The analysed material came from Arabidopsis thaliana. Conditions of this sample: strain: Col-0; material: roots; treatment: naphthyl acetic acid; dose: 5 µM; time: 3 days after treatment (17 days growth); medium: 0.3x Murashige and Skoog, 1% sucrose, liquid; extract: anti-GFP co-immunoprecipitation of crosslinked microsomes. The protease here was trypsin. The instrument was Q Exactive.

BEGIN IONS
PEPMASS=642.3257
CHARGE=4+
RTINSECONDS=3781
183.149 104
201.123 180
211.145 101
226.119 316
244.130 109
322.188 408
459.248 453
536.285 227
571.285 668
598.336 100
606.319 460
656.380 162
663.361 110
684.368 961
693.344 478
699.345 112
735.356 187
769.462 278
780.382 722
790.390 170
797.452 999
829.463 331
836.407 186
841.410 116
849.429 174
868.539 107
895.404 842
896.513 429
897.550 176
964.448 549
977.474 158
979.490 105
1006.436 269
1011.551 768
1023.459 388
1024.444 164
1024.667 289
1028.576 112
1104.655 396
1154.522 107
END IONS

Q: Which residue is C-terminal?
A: It is arginine (R).

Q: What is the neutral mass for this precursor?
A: 2565.274 Da = 4 × (m/z − 1.00728).

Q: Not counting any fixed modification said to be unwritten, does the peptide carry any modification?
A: Negative.

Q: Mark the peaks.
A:
b7: 797.45
b6: 684.37
y7: 895.40
b9: 1011.55
y6: 780.38
b5: 571.29
y5: 693.34
y4: 606.32
y3: 459.25
b8: 896.51
y2: 322.19
y8: 1023.46
a7: 769.46
y8-NH3: 1006.44
int(DK): 244.13
y9: 1154.52

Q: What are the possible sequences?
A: GDRIELLVDKTATMQDSSFHFR
Chance of being right: 99%

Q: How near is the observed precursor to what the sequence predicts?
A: Against the calculated m/z of 642.3234, the error is +3.6 ppm.

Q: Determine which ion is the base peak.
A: The peak at m/z 797.452 comes from b7, that is, the first 7 residues (GDRIELL), charge 1+.